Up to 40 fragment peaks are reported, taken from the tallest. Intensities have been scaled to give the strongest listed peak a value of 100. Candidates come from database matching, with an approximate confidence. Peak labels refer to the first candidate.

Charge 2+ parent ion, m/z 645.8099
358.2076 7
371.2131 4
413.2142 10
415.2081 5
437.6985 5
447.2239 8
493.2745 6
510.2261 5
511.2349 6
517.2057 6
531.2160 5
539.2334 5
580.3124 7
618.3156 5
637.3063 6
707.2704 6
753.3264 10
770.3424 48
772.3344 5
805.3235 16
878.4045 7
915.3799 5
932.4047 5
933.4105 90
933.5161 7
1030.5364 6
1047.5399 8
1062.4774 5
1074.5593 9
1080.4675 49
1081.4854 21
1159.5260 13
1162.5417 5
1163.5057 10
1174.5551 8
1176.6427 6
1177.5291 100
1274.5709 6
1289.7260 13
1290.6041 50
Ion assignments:
1177.5291 → y9
933.4105 → y7
1290.6041 → precursor
1080.4675 → y8
770.3424 → y6
1159.5260 → y9-H2O
413.2142 → y3
358.2076 → b3
878.4045 → b7
510.2261 → y4-H2O
Peptide candidates:
1. LPFYNQDHEK 99%
Elemental formula: C59H83N15O18 | Monoisotopic mass: 1289.6041 Da | Mass error: +0.9 ppm | Intensity explained: 64% | Backbone bonds with an ion: 5 of 9 | Residues whose order the peaks leave open: N5-D7, H8-K10

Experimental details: Organism: Homo sapiens. Protein cleavage by trypsin. For these measurements the instrument was timsTOF Pro. Fragments with a clear isotope pattern were recalculated as singly charged ions.